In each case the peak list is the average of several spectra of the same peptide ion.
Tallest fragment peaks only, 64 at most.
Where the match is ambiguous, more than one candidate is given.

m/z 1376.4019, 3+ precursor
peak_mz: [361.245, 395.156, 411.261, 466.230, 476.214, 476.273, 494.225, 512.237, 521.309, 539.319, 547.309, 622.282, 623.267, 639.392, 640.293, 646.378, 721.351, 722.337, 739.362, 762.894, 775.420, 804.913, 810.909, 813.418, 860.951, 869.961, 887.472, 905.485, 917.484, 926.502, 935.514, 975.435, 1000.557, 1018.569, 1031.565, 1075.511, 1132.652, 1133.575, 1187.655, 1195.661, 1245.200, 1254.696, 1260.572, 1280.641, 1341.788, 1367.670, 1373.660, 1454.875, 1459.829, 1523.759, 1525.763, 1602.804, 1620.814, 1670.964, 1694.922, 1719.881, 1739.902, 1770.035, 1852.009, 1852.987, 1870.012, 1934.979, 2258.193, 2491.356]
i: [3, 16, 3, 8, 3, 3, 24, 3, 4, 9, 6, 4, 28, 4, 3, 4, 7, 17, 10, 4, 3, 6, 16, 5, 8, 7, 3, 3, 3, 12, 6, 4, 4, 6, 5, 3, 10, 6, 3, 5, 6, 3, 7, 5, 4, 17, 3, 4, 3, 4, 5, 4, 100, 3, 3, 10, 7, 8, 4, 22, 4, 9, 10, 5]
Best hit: QPGEVEVPVIGGHSGVTILPLLSQVPGVSFTEQEVADLTK, probability 90%
Modifications: none
Matched intensity: 74%
Bond coverage: 15 of 39
Organism: Escherichia coli
Residues whose order the peaks leave open: Q1-E6, P8-L19, P20-L22, S23-Q24, G27-V28, T31-Q33, L38-K40
What each peak is:
361.25	y3
395.16	b4-NH3
411.26	int(PLLS)
476.27	y4
494.23	b5-NH3
512.24	int(PGEVE)
539.32	int(PLLSQ)
547.31	y5
622.28	b6-H2O
623.27	b6-NH3
640.29	b6
646.38	y6
721.35	b7-H2O
739.36	b7
762.89	b16-H2O++
775.42	y7
810.91	y15++
813.42	b17-H2O++
869.96	b18-H2O++
926.50	b19-H2O++
1133.58	y10
1195.66	b24-H2O++
1245.20	b25-H2O++
1280.64	y11
1367.67	y12
1523.76	y14
1525.76	b16-NH3
1602.80	y15-H2O
1620.81	y15
1694.92	y33++
1719.88	y16
1739.90	b18-NH3
1852.01	b19-H2O
1852.99	b19-NH3
1870.01	b19
1934.98	y18
2258.19	y21

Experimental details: The sample derives from Escherichia coli. The spectra were recorded with HCD fragmentation.